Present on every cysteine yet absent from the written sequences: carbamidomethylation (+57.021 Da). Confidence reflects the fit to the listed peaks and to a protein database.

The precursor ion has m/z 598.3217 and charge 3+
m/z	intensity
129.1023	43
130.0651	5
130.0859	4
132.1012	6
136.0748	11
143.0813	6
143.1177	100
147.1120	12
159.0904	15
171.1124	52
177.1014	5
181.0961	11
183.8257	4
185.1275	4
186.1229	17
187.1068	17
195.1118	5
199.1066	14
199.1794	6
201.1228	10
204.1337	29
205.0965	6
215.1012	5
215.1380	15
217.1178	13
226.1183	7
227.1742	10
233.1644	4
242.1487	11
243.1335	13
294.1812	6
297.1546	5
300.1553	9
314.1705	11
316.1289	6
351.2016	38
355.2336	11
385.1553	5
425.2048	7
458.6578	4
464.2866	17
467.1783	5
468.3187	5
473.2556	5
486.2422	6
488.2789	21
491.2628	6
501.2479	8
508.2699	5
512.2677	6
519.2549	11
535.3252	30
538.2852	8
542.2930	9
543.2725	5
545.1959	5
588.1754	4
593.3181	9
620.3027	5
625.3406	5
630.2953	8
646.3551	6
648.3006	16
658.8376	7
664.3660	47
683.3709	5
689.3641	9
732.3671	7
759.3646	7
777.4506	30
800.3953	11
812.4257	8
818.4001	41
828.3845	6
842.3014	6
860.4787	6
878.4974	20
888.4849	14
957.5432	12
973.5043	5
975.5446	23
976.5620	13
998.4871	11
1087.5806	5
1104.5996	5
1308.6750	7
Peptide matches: {"GLEGKGFEPTLEALFGK": "very strong"}
Modifications: none; Chemical formula: C83H129N19O25; Calculated monoisotopic mass: 1791.9407 Da; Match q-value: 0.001; Protein match: Apolipoprotein B-100 (APOB, P04114); Protein positions: 691-707; Protein's organism: Homo sapiens; Cleavage: one end was not made by the enzyme
Peak annotations:
mz,ion
129.1023,y1-H2O
130.0859,y1-NH3
143.1177,a2
147.1120,y1
171.1124,b2
177.1014,int. GF-CO
181.0961,int. PT-H2O
185.1275,int. AL
186.1229,y2-H2O
187.1068,y2-NH3
199.1066,int. PT
204.1337,y2
205.0965,int. GF
215.1380,int. TL
243.1335,int. LE
300.1553,b3
314.1705,int. LEA
351.2016,y3
464.2866,y4
488.2789,y9++
512.2677,int. PTLEA
535.3252,y5
542.2930,b6
646.3551,y6-H2O
664.3660,y6
689.3641,b7
777.4506,y7
800.3953,b8-H2O
818.4001,b8
860.4787,y8-H2O
878.4974,y8
957.5432,y9-H2O
975.5446,y9
998.4871,b10-H2O
1087.5806,y10-NH3
1104.5996,y10
1308.6750,y12

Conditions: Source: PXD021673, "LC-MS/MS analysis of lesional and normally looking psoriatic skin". Taxon: Homo sapiens. The sample: material: healthy skin; clinical group: healthy volunteer. Proteolysis was carried out with trypsin. MS2 spectra: HCD, acquired on Q Exactive.